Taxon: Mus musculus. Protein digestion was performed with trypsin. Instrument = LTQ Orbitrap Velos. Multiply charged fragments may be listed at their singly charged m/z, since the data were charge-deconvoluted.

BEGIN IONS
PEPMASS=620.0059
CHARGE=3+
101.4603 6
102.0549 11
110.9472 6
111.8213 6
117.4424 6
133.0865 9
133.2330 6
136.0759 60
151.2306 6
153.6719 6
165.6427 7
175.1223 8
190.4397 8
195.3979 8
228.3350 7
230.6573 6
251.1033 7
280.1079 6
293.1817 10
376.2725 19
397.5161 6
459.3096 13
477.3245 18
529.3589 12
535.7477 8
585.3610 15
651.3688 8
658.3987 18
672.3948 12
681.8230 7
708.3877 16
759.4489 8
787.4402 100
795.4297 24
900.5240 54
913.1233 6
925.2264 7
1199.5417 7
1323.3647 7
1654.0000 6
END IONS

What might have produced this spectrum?
(tmt)-VSLEEIYSGC(pam)TK(tmt)
Probability: 0.99

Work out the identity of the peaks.
102.0549 is Imm-E; 136.0759 is Imm-Y; 251.1033 is internal YS; 376.2725 is y1; 459.3096 is y2-H2O; 477.3245 is y2; 529.3589 is b3; 651.3688 is y3; 658.3987 is b4; 708.3877 is y4; 759.4489 is a5; 787.4402 is b5; 795.4297 is y5; 900.5240 is b6

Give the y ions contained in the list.
y1, y2, y3, y4 and y5.

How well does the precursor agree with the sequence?
theoretical_mz=620.0059; error=0.0 ppm.

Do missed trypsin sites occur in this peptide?
Zero missed sites.